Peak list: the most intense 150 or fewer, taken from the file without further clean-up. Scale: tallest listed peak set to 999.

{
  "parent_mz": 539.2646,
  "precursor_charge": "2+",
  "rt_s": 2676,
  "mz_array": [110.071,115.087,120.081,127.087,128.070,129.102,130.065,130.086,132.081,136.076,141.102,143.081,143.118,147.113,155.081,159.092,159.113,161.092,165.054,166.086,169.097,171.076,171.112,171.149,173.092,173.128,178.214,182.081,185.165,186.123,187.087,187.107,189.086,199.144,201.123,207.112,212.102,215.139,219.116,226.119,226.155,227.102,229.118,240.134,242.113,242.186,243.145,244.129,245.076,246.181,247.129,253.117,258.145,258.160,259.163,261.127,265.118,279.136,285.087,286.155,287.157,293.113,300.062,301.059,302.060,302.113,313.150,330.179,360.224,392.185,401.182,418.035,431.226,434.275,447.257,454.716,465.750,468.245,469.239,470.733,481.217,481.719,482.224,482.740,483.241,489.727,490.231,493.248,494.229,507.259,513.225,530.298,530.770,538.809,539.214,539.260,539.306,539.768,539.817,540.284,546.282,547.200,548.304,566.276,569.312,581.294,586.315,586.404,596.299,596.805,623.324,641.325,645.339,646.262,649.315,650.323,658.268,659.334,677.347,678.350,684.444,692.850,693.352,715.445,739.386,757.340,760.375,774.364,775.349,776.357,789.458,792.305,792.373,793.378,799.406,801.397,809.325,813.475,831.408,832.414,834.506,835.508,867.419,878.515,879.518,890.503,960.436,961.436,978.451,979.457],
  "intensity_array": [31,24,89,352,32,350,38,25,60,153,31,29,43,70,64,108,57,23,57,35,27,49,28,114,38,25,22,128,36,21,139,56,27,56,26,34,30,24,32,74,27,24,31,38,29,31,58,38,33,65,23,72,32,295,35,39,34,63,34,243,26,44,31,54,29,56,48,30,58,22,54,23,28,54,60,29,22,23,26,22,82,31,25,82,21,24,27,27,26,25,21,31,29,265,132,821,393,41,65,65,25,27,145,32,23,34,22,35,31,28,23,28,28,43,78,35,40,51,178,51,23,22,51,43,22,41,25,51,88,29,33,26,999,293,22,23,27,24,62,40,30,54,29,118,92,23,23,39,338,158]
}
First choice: VWDETSNKV
How sure: 0.99
Could also be: none found
Modifications: none | Elemental formula: C47H72N12O17 | Calculated mass: 1076.5138 Da | Cleavages seen: 8 of 8 | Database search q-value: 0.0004 | Source protein: SH3 domain-binding protein 2 (SH3BP2, P78314) | Taxon: Homo sapiens | Observed mass: 1076.515 Da | Order taken from the database: none
Identified fragments:
W immonium	159.092
y2+	246.181
a2+	258.160
a2+ M+1	259.163
b2+	286.155
b2+ M+1	287.157
internal SNK	330.179
y3+	360.224
b3+	401.182
internal TSNK	431.226
y4+	447.257
y8-NH3++	481.217
y8-NH3++ M+1	481.719
y8-NH3++ M+2	482.224
y8++	489.727
y8++ M+1	490.231
y5-H2O+	530.298
parent++	539.260
y5+	548.304
y6-H2O+	659.334
y6+	677.347
y6+ M+1	678.350
y7-H2O+	774.364
y7-NH3+	775.349
y7-NH3+ M+1	776.357
y7+	792.373
y7+ M+1	793.378
b8+	960.436
y8+	978.451
y8+ M+1	979.457

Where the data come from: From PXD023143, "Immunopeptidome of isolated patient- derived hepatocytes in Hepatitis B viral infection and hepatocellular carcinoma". Species sampled: Homo sapiens. Recorded for this sample: extract: HLA-I bound peptides (immunoprecipitation). Note that the peptides were measured with no protease digestion. These are HCD spectra acquired on Orbitrap Fusion Lumos.